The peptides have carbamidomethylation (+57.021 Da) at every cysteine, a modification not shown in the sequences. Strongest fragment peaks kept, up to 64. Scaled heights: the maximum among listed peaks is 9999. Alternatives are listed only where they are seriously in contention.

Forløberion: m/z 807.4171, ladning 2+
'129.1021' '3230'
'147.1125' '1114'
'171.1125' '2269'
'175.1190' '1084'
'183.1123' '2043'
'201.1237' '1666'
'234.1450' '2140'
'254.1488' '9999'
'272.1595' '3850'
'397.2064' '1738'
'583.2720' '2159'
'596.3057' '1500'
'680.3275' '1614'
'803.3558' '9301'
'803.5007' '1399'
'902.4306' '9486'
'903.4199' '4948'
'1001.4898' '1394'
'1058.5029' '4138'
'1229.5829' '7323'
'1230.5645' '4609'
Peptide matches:
1. ISALGNGVVGYADYSK | probable, 90%
PTMs: none | Formula: C72H112N18O24 | Bonds covered: 11 of 15 | Observed mass: 1612.820 Da | Residues the ladder does not order: I1-S2, G5-N6, G10-Y11, A12-D13
Peak assignments:
y1	147.1125
y2	234.1450
y3	397.2064
y5	583.2720
y7	803.3558
y8	902.4306
y9	1001.4898
y10	1058.5029
y12	1229.5829
b2	201.1237
b3	272.1595
y1-H2O	129.1021
b2-H2O	183.1123
b3-H2O	254.1488
b7-NH3	596.3057
internal LG	171.1125

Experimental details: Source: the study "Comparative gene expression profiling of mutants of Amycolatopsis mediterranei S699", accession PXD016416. Source species: Amycolatopsis mediterranei S699. The sample was digested using trypsin. Mass spectrometer: Q Exactive.